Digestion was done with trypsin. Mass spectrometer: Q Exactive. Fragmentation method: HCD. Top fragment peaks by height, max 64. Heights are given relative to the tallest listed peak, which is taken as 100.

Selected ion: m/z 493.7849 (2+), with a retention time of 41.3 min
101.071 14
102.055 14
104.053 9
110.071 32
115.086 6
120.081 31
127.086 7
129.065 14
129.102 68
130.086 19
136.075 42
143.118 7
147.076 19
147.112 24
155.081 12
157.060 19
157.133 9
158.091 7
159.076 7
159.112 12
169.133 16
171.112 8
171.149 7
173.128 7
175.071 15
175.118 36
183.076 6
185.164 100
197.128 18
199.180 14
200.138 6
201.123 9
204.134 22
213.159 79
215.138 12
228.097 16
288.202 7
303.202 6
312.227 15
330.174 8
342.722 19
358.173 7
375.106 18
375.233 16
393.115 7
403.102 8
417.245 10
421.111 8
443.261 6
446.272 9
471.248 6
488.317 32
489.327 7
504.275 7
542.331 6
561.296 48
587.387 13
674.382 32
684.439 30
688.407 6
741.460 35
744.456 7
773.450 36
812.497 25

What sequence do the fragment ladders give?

The precursor ion at m/z 493.7849 carries charge 2+, so its neutral mass is 985.555 Da.

y ladder as read from the C-terminus, with water plus a proton (19.018) as the base:
y1 175.118: +156.100 = R
y2 288.202: +113.084 = L/I
y3 375.233: +87.031 = S
y4 488.317: +113.084 = L/I
y5 587.387: +99.070 = V
y6 684.439: +97.052 = P
y7 741.460: +57.021 = G
y8 812.497: +71.037 = A
Delta (MH+ - last y): 174.07 = perhaps A + C, or S + S (order unknown)

Result: <gap 174.07>AGPVLSLR, incomplete where a mass is shown. Leu and Ile weigh the same, so both are written L.

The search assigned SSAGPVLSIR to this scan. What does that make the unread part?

SS weighs 174.064, for the gap of 174.07.
The peptide's calculated mass is 985.556 Da.

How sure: 99%
Assignments: 175.118 y1, 288.202 y2, 375.233 y3, 488.317 y4, 587.387 y5, 684.439 y6, 342.722 y6^2, 741.460 y7, 812.497 y8, 175.071 b2, 158.091 y1-17, 157.060 b2-18, 228.097 b3-18, 147.076 a2